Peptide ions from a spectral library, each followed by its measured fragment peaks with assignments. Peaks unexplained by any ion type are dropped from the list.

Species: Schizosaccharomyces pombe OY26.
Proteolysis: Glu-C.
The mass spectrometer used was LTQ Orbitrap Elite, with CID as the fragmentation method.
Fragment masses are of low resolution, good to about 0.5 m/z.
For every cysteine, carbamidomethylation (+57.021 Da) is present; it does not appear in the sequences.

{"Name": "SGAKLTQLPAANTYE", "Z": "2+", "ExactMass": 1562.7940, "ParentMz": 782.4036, "mz_values": [310.95, 457.22, 579.15, 627.33, 651.25, 686.35, 687.40, 748.28, 749.46, 799.38, 800.39, 878.41, 879.37, 967.49, 968.48, 1038.57, 1039.60, 1152.56, 1253.64, 1254.72], "intensity_values": [163, 141, 108, 219, 96, 729, 160, 345, 92, 1000, 337, 460, 145, 222, 121, 352, 132, 132, 130, 103], "ion": ["y2", "b5", "y5-H2O", "b13++", "y6-NH3", "b7", "b7 M+1", "y7-NH3", "y7-NH3 M+1", "b8", "b8 M+1", "y8", "y8 M+1", "b10", "b10 M+1", "b11", "b11 M+1", "b12", "b13", "b13 M+1"]}
Certainty: 99%